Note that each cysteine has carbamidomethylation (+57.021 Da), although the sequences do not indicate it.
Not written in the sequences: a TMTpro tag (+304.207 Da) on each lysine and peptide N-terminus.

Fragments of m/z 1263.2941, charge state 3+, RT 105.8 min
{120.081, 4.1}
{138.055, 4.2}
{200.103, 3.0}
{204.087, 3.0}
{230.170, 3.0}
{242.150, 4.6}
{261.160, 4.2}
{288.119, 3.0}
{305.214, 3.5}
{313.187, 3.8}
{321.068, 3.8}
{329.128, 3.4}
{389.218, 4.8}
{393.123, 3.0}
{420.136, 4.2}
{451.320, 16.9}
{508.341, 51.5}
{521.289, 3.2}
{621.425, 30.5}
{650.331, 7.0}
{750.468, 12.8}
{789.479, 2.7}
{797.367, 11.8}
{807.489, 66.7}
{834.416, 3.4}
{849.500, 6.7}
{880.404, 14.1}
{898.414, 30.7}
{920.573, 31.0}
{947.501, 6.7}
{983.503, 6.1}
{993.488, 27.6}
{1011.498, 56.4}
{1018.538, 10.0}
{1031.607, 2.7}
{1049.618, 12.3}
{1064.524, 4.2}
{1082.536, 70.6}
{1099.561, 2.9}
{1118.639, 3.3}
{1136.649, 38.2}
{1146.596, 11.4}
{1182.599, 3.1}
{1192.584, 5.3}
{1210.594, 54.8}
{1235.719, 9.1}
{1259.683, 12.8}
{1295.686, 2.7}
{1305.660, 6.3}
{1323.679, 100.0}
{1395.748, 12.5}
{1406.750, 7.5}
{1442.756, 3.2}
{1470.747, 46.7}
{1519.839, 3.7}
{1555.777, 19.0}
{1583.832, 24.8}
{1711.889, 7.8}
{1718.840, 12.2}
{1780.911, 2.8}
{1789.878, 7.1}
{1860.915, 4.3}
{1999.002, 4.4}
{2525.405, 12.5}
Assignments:
  451.320 y1
  508.341 y2
  621.425 y3
  750.468 y4
  807.489 y5
  920.573 y6
  1049.618 y7
  1136.649 y8
  1235.719 y9
  1395.748 y10
  1555.777 y11
  1718.840 y12
  1789.878 y13
  1860.915 y14
  521.289 b2
  650.331 b3
  797.367 b4
  898.414 b5
  1011.498 b6
  1082.536 b7
  1210.594 b8
  1323.679 b9
  1470.747 b10
  1583.832 b11
  1711.889 b12
  1999.002 b15
  789.479 y5-H2O
  1031.607 y7-H2O
  1118.639 y8-H2O
  834.416 b5-CH4SO
  880.404 b5-H2O
  947.501 b6-CH4SO
  993.488 b6-H2O
  1018.538 b7-CH4SO
  1064.524 b7-H2O
  1146.596 b8-CH4SO
  1192.584 b8-H2O
  1259.683 b9-CH4SO
  1305.660 b9-H2O
  1406.750 b10-CH4SO
  1519.839 b11-CH4SO
  1780.911 b13-H2O
  983.503 a6
  1182.599 a8
  1295.686 a9
  1442.756 a10
  200.103 int AQ
  242.150 int QL
  261.160 int LF
  288.119 int SEA
  313.187 int LAQ
  321.068 int CC
  389.218 int QLF
  420.136 int CCV
  120.081 F immonium
  305.214 intact tag
Potential peptides:
1) SEEM(+15.99)TLAQLFLQSEAAYCCVSELGELGK - confident
PTMs: oxidation on M4 | Chemical formula: C151[13C]14H265N35[15N]4O55S3 | Precursor mass error: -1.2 ppm | Matched intensity: 96% | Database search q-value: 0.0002 | Protein's organism: Rattus norvegicus | Observed mass: 3786.860 Da | Residues whose order the peaks leave open: S1-E2, S13-E14

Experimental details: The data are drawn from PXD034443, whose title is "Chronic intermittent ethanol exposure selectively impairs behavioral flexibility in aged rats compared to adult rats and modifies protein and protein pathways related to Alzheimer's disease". This one is from Rattus norvegicus. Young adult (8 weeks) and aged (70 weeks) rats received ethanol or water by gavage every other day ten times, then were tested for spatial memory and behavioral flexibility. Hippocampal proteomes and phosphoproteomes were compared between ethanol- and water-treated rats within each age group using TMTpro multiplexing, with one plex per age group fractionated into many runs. Experimental condition: material: hippocampus; time: young adult (8 weeks old at start); tmt mix: ethanol gavage and water gavage rats; fraction: 24. Cleaved with trypsin. The instrument in this experiment was Q Exactive HF.